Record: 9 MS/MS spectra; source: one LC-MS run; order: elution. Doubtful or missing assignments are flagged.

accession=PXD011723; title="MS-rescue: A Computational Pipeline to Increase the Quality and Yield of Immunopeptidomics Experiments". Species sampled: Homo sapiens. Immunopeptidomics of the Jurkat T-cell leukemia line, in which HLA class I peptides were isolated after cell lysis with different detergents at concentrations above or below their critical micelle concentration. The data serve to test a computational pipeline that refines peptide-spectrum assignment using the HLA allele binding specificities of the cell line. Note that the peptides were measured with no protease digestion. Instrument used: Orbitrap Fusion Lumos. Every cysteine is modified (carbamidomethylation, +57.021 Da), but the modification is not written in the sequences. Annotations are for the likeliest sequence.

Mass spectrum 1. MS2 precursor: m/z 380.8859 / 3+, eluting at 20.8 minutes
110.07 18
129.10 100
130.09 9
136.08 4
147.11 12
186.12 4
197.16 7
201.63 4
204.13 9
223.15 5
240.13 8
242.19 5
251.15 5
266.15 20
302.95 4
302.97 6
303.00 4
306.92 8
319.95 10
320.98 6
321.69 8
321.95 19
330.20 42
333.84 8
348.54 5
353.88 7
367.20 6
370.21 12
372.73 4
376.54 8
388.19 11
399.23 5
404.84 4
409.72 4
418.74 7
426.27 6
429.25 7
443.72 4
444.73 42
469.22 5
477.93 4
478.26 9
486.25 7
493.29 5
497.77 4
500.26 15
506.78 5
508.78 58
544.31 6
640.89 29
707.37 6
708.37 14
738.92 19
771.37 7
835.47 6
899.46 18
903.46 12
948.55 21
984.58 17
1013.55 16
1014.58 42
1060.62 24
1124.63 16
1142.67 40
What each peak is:
129.10	y1-H2O+
130.09	y1-NH3+
136.08	imm(Y)
147.11	y1+
186.12	y2-H2O+
204.13	y2+
242.19	b2+
367.20	y3+
497.77	b8++
506.78	y8++
707.37	y6-CH4SO+
771.37	y6+
899.46	y7+
948.55	y8-CH4SO+
What it could be:
#1 KIKEKM(ox)YGK (90%)
Modifications: oxidation on M6 | Monoisotopic mass: 1139.6373 Da | Taxon: Homo sapiens

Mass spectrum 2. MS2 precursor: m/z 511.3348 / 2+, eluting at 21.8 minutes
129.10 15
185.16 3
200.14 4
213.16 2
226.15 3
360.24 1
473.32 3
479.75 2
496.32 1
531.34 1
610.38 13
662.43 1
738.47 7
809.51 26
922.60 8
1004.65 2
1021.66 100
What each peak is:
185.16	a2+
213.16	b2+
360.24	y3+
473.32	y4+
531.34	b5-H2O+
610.38	y5+
662.43	b6+
738.47	y6+
809.51	y7+
922.60	y8+
1021.66	parent+
What it could be:
#1 VIAKHLKGR (99%)
Modifications: none | Monoisotopic mass: 1020.6556 Da | Taxon: Homo sapiens

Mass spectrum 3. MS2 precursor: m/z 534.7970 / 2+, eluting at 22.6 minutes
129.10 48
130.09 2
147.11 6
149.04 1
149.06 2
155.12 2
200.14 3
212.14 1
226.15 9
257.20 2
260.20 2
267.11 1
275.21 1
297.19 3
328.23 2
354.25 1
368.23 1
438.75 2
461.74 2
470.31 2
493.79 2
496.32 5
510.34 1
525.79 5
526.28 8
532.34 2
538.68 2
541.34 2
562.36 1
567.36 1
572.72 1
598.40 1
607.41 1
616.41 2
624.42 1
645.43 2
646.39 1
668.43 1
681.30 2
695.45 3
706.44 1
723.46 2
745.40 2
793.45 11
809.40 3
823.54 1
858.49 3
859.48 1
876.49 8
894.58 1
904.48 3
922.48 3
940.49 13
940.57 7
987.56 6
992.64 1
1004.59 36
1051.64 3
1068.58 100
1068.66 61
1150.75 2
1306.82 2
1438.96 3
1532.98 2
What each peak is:
129.10	y1-H2O+
130.09	y1-NH3+
147.11	y1+
212.14	b2-CH4SO+
260.20	y2+
461.74	b8++
525.79	parent-H2O++
526.28	parent-NH3++
532.34	y5+
646.39	y6+
681.30	b6+
745.40	b7-CH4SO+
793.45	y7+
809.40	b7+
858.49	b8-CH4SO+
876.49	y8-CH4SO+
904.48	b8-H2O+
922.48	b8+
940.49	y8+
1068.58	parent+
What it could be:
#1 KM(ox)FNGSKLK (90%)
Modifications: oxidation on M2 | Monoisotopic mass: 1067.5798 Da | Taxon: Homo sapiens

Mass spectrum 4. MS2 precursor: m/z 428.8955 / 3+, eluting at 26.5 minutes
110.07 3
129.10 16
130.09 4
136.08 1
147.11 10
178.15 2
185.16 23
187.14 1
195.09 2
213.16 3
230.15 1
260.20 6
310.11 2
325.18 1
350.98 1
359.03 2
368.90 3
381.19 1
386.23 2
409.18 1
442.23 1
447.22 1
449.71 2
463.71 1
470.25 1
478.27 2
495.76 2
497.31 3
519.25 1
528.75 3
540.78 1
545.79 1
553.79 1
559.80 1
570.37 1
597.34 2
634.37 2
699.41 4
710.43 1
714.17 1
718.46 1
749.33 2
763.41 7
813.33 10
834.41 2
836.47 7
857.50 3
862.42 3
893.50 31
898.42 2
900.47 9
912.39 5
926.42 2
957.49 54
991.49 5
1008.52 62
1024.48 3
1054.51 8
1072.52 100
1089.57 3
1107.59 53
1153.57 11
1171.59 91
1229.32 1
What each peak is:
110.07	imm(H)
129.10	y1-H2O+
130.09	y1-NH3+
147.11	y1+
185.16	a2+
195.09	internal GH
213.16	b2+
260.20	y2+
310.11	internal DGH
409.18	internal VDGH
442.23	y7-NH3++
470.25	y8-H2O++
478.27	y4+
570.37	y5-CH4SO+
634.37	y5+
699.41	y6-CH4SO+
763.41	y6+
836.47	y7-CH4SO+
893.50	y8-CH4SO+
900.47	y7+
957.49	y8+
1008.52	y9-CH4SO+
1054.51	y9-H2O+
1072.52	y9+
1107.59	y10-CH4SO+
1153.57	y10-H2O+
1171.59	y10+
What it could be:
#1 IVDGHERAM(ox)LK (99%)
Modifications: oxidation on M9 | Monoisotopic mass: 1283.6656 Da | Taxon: Homo sapiens

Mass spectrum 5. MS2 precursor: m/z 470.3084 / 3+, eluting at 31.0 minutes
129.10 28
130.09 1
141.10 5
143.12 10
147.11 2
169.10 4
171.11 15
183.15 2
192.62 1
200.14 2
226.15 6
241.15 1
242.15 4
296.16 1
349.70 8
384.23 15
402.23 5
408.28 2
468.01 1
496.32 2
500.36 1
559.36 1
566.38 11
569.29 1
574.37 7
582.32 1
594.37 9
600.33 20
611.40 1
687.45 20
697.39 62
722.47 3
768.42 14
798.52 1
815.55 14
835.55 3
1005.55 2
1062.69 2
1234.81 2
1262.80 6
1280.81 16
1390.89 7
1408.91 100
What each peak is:
129.10	y1-H2O+
130.09	y1-NH3+
147.11	y1+
192.62	b3++
241.15	b4++
384.23	b3+
408.28	y7++
566.38	a5+
574.37	y5+
594.37	b5+
687.45	y6+
722.47	b6+
798.52	y7-NH3+
815.55	y7+
835.55	b7+
1062.69	b9+
1234.81	a11+
1262.80	b11+
1408.91	parent+
What it could be:
#1 RVQPIKLARVTK (99%)
Modifications: none | Monoisotopic mass: 1407.9038 Da | Taxon: Homo sapiens
Looks chimeric with: AVAPPTPASK [z=2] - b2+ 171.11, b3+ 242.15, y4+ 402.23, y6+ 600.33, y7+ 697.39, y8+ 768.42

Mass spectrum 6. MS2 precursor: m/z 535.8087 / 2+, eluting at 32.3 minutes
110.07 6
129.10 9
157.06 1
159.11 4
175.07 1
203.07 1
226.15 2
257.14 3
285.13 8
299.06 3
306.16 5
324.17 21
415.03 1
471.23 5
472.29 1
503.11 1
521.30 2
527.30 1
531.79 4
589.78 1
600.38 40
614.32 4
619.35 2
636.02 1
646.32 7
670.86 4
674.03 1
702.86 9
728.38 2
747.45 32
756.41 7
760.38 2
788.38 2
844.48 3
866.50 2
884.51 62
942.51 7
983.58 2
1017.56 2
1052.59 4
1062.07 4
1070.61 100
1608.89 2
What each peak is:
110.07	imm(H)
129.10	y1-H2O+
159.11	a2+
257.14	internal HF-CO
285.13	internal HF
306.16	b3-H2O+
324.17	b3+
471.23	b4+
600.38	y5+
747.45	y6+
866.50	y7-H2O+
884.51	y7+
983.58	y8+
1070.61	parent+
What it could be:
#1 SVHFPLRSK (99%)
Modifications: none | Monoisotopic mass: 1069.6033 Da | Taxon: Homo sapiens

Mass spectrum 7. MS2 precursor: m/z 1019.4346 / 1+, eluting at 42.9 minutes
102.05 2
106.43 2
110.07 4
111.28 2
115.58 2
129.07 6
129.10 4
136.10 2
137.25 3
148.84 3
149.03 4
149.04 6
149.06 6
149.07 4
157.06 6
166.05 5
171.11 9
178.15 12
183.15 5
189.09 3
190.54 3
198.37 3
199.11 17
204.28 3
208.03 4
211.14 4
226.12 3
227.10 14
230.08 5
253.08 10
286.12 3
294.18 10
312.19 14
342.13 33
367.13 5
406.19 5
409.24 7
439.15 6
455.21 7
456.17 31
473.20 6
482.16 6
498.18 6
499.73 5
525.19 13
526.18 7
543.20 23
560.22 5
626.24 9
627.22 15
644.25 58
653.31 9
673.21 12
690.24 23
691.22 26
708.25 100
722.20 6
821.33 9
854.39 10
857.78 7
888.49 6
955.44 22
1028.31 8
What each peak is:
166.05	y1+
171.11	a2+
189.09	y2-CH4SO+
199.11	b2+
253.08	y2+
312.19	b3+
342.13	internal PED
367.13	y3+
409.24	b4+
455.21	internal LPED
456.17	internal PEDN
482.16	y4+
543.20	internal PEDNS
644.25	y6-CH4SO+
653.31	b6+
690.24	y6-H2O+
691.22	y6-NH3+
708.25	y6+
821.33	y7+
854.39	b8+
955.44	parent-CH4SO+
What it could be:
#1 TPLPEDNSM(ox) (99%)
Modifications: oxidation on M9 | Monoisotopic mass: 1018.4277 Da | Taxon: Homo sapiens

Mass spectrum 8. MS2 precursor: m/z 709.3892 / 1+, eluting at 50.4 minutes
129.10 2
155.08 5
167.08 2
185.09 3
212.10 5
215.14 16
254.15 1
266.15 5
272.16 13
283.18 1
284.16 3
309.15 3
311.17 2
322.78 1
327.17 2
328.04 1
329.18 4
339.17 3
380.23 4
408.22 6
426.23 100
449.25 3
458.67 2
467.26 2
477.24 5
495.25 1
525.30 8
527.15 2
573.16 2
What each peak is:
185.09	b2+
266.15	y3-H2O+
284.16	b3+
408.22	b5-H2O+
426.23	b5+
525.30	y6+
What it could be:
#1 SPVAAPPA (40%)
#2 GPGPVSVP (30%)
Different peptides fit this precursor.

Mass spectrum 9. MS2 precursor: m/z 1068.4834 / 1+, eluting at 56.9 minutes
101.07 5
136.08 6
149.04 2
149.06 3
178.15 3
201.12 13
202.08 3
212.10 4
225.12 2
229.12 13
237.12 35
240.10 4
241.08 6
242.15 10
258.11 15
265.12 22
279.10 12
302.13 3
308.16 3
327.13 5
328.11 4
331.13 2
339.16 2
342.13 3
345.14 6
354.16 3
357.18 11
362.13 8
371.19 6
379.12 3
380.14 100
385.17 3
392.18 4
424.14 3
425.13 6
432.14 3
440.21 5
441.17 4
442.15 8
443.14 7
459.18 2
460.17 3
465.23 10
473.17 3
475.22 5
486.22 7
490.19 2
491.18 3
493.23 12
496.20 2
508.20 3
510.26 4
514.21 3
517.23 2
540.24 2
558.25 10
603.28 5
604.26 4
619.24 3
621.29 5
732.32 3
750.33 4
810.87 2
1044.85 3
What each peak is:
101.07	imm(Q)
136.08	imm(Y)
201.12	internal DL-CO
202.08	internal SN
229.12	internal DL
237.12	a2+
240.10	internal QE-H2O
242.15	internal LQ
258.11	internal QE
265.12	b2+
279.10	internal YD
327.13	internal QES-H2O
331.13	internal ESN
345.14	internal QES
357.18	internal DLQ
371.19	internal LQE
380.14	b3+
392.18	internal YDL
459.18	internal QESN
465.23	a4+
475.22	b4-H2O+
486.22	internal DLQE
493.23	b4+
558.25	y5-H2O+
603.28	b5-H2O+
604.26	b5-NH3+
621.29	b5+
732.32	b6-H2O+
750.33	b6+
What it could be:
#1 TYDLQESNV (95%)
Modifications: none | Monoisotopic mass: 1067.4771 Da